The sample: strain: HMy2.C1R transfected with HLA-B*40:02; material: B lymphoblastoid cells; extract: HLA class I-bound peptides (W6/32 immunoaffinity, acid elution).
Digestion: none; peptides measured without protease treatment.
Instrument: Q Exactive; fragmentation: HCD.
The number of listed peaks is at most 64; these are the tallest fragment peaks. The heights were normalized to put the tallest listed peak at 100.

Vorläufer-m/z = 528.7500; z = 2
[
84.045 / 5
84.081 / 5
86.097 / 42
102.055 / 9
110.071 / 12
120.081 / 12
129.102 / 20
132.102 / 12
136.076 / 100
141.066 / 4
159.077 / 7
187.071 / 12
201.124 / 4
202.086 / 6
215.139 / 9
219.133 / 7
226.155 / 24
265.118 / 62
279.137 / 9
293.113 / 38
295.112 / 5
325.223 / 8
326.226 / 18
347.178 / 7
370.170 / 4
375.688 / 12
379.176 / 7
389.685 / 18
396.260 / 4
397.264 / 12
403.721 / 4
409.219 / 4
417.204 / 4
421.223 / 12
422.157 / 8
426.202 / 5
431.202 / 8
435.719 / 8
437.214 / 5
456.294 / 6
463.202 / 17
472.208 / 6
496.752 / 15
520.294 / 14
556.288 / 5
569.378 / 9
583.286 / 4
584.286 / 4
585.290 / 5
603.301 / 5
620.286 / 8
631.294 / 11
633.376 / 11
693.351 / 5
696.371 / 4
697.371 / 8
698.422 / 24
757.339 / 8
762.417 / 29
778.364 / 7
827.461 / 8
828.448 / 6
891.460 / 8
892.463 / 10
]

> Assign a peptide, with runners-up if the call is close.
GELHGHFM(ox)L
Est. probability: 0.99

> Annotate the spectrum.
86.097 is Imm-L/I; 389.685 is b7²⁺; 463.202 is b8²⁺; 496.752 is p-CH4SO²⁺; 132.102 is y1; 120.081 is Imm-F; 110.071 is Imm-H; 187.071 is b2; 631.294 is b6; 102.055 is Imm-E; 215.139 is y2-CH4SO; 279.137 is y2; 435.719 is y7²⁺; 620.286 is y5; 757.339 is y6; 159.077 is a2; 379.176 is y6²⁺; 347.178 is y6-CH4SO²⁺; 778.364 is b7; 437.214 is b4; 556.288 is y5-CH4SO; 84.045 is Imm-E-H2O; 603.301 is a6; 693.351 is y6-CH4SO; 426.202 is y3; 409.219 is a4; 403.721 is y7-CH4SO²⁺

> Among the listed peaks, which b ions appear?
b2, b4, b6, b7 and b8.

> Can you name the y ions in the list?
y1, y2, y3, y5, y6 and y7.

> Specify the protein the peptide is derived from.
Zinc finger protein 428 (ZNF428, Q96B54), residues 174 to 182.